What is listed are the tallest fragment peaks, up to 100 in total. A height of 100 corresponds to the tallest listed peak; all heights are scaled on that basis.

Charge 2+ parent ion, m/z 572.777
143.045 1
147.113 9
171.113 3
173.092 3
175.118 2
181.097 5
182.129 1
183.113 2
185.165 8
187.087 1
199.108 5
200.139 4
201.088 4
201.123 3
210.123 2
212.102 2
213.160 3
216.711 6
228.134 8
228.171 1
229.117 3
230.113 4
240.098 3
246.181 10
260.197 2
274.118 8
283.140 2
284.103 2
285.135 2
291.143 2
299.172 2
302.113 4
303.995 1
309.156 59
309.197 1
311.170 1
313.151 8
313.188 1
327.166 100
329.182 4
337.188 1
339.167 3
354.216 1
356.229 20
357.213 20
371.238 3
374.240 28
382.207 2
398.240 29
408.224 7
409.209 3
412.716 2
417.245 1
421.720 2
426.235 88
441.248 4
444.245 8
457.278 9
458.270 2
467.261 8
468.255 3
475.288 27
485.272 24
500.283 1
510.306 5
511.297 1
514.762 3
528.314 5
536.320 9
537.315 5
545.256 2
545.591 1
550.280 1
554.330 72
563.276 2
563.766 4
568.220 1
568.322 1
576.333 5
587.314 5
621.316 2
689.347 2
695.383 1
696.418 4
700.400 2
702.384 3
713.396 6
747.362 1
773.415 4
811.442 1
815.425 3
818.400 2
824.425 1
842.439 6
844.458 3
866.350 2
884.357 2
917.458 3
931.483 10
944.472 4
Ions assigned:
175.12,y1 +R
371.24,y3 +PV
500.28,y4 +E
587.31,y5 +S
700.40,y6 +L
815.43,y7 +D
408.22,y7^2
944.47,y8 +E
201.09,b2 +AE
354.22,y3-NH3
173.09,a2
563.77,prec-H2O^2
Top candidate: AEEDLSEPVR
Estimated confidence: 90%
Modified residues: none
Chemical formula: C47H77N13O20
Backbone bonds with an ion: 7 of 9
Measured neutral mass: 1143.539 Da
Residues whose order the peaks leave open: A1-E2, P8-V9
Probable second peptide in the scan: DWEHSQTLK (2+, m/z 572.28): y1 147.11, y2 260.20, b2 302.11, y5 576.33, y6 713.40, y7 842.44, b7 884.36

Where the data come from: The sample is from Bos taurus. Sample conditions: material: testes parenchyma. Peptides were produced with trypsin as the protease. The instrument was Q Exactive, and the fragmentation method was HCD.